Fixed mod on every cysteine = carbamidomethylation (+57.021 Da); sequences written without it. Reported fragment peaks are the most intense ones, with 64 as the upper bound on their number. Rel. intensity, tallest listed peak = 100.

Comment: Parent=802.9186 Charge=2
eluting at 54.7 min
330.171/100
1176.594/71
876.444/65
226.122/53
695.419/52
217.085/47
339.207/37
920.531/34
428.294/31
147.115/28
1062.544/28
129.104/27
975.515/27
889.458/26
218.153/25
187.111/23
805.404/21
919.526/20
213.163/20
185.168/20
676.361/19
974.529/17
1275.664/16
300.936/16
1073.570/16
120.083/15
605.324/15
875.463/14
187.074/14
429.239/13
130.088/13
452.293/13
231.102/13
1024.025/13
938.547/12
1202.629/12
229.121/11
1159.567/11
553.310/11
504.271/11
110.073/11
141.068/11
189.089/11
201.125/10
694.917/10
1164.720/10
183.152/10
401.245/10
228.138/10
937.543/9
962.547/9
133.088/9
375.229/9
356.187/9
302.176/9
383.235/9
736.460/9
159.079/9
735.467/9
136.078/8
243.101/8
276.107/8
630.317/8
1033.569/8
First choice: TDLVNSVAEATELS(fo)K (strong, 90%)
Modifications: formylation on S14
Formula: C67H113N17O28
Calculated mass: 1603.7941 Da
Error: +17.8 ppm
Explained intensity: 52%
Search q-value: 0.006
Measured neutral mass: 1603.823 Da
Residues the ladder does not order: T1-D2, L13-S14
Fragment annotation: y1+ at 147.115, y3+ at 375.229, y4+ at 504.271, y5+ at 605.324, y6+ at 676.361, y7+ at 805.404, y8+ at 876.444, y9+ at 975.515, y10+ at 1062.544, y11+ at 1176.594, y12+ at 1275.664, b2+ at 217.085, b3+ at 330.171, b4+ at 429.239, b6+ at 630.317, y1-H2O+ at 129.104, y1-NH3+ at 130.088, y11-NH3+ at 1159.567, a2+ at 189.089, a3+ at 302.176, a4+ at 401.245, internal-LV-CO at 185.168, internal-SV at 187.111, internal-DL-CO at 201.125, internal-LV at 213.163, internal-DL at 229.121, internal-TE at 231.102

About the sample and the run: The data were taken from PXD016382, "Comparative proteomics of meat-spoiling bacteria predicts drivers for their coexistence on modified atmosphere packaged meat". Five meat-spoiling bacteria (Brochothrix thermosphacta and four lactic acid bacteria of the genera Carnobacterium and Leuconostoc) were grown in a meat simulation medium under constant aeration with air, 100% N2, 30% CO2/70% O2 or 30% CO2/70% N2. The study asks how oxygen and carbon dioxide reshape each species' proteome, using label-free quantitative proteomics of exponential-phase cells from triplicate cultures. Sample details: material: bacterial cells; medium: meat simulation medium; time: exponential growth phase. Digested with trypsin. Fragmentation by HCD; spectra measured on Q Exactive HF-X.